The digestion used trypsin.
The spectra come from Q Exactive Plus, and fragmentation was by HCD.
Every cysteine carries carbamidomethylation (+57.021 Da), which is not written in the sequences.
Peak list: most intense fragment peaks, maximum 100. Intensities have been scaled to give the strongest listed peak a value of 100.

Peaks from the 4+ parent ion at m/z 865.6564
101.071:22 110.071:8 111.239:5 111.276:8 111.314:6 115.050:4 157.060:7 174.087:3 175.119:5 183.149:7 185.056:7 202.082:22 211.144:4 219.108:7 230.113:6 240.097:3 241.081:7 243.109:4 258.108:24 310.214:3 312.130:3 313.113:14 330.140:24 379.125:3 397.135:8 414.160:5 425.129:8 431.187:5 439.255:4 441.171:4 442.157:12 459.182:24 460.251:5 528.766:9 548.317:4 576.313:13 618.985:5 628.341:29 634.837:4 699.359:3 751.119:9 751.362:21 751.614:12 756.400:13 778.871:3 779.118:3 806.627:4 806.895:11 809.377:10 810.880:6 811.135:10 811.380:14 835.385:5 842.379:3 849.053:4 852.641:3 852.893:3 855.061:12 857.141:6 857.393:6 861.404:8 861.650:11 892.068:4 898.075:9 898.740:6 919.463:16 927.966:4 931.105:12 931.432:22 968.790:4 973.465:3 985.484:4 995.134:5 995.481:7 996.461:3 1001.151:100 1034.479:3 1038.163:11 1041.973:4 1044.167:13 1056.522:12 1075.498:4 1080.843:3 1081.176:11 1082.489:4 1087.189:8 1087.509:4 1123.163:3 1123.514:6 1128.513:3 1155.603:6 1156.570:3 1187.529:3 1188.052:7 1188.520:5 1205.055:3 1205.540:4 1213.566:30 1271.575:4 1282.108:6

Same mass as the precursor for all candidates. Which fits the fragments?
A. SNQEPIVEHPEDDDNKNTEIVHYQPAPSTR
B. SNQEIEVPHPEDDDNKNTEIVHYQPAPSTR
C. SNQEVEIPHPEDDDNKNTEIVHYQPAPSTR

Select A (SNQEPIVEHPEDDDNKNTEIVHYQPAPSTR). Per candidate, the matched b and y ions number 27 for A, 24 for B and 24 for C.

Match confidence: 99%
Marked peaks:
mz,ion
101.071,Q immonium
110.071,H immonium
174.087,a2
175.119,y1
183.149,internal PI-CO
185.056,b2-NH3
202.082,b2
211.144,internal PI
230.113,internal QE-CO
240.097,internal QE-H2O
243.109,internal NQ
258.108,internal QE
310.214,internal PIV
312.130,b3-H2O
313.113,b3-NH3
330.140,b3
431.187,a4
439.255,internal EPIV
441.171,b4-H2O
442.157,b4-NH3
459.182,b4
460.251,y4
528.766,y9²⁺
576.313,internal PIVEH
618.985,y16³⁺
628.341,y6
634.837,y11²⁺
699.359,y12²⁺
751.362,b7-NH3
756.400,y7
806.895,y14²⁺
809.377,y21³⁺
855.061,y22³⁺
861.404,parent-NH3⁴⁺
861.650,parent-NH3⁴⁺ 13C
898.075,y23³⁺
919.463,y8
927.966,y16²⁺
931.105,y24³⁺
931.432,y24³⁺ 13C
968.790,y25³⁺
985.484,y17²⁺
1001.151,y26³⁺
1034.479,b9
1044.167,y27³⁺
1056.522,y9
1155.603,y10
1205.055,y21-NH3²⁺
1213.566,y21²⁺
1282.108,y22²⁺